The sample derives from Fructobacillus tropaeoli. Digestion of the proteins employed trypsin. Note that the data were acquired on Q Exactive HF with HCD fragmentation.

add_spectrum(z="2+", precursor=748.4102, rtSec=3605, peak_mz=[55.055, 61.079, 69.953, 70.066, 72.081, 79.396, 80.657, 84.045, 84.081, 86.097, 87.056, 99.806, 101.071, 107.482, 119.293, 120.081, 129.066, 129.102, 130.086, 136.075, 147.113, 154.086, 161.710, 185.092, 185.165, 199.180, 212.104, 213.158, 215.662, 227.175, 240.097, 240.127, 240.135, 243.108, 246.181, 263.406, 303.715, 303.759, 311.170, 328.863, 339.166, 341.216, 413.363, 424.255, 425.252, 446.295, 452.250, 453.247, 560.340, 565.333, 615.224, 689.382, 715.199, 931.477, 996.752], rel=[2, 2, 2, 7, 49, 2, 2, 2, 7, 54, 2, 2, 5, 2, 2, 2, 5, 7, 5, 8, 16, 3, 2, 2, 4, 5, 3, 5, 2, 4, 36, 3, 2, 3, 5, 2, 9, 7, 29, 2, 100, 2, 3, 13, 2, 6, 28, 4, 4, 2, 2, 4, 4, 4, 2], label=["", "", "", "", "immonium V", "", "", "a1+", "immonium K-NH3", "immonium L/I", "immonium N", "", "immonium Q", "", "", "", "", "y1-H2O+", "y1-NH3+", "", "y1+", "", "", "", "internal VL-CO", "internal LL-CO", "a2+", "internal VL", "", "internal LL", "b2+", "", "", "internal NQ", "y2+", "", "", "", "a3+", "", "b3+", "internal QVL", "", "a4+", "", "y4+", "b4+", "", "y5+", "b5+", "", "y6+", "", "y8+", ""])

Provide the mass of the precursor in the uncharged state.
Neutral mass = 2 × (m/z − 1.00728) = 1494.806 Da.

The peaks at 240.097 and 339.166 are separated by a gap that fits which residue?
Taking the difference yields 99.069, in agreement with valine (V), residue mass 99.068.

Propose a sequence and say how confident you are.
1) (pyro)-QQVLLNQENSLVK, confident, 99%